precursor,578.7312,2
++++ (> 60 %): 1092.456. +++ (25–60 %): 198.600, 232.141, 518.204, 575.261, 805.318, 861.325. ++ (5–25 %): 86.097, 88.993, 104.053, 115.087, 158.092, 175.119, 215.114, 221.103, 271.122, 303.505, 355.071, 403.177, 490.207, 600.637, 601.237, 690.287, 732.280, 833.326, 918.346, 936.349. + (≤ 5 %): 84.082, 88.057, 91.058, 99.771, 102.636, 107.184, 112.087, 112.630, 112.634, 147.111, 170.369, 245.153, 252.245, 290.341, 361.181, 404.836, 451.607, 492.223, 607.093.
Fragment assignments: immonium M = 104.053 | immonium R-NH3 = 112.087 | y(1)-NH3 = 158.092 | y(1) = 175.119 | y(2)-NH3 = 215.114 | y(2) = 232.141 | b(2)-NH3 = 271.122 | y(3) = 361.181 | b(3) = 403.177 | a(4) = 490.207 | y(4) = 492.223 | b(4) = 518.204 | y(5)-CH4SO = 575.261 | b(5)-CH4SO = 601.237 | y(6)-CH4SO = 690.287 | b(6)-CH4SO = 732.280 | y(7)-CH4SO = 805.318 | b(7)-CH4SO = 861.325 | b(8)-CH4SO = 918.346
Candidate sequences:
#1 MRDDM(ox)MEGR - strong, 95%
PTMs: oxidation on M5
Formula: C42H73N15O17S3
Calculated mass: 1155.4471 Da
Mass error: +0.6 ppm
Matched intensity: 54%
Bonds covered: 6 of 8
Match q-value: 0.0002
Species: Schistosoma mansoni
Stretches of unproven order: M1-D3

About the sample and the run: The sample under study is from Schistosoma mansoni. Proteins were cut into peptides with trypsin.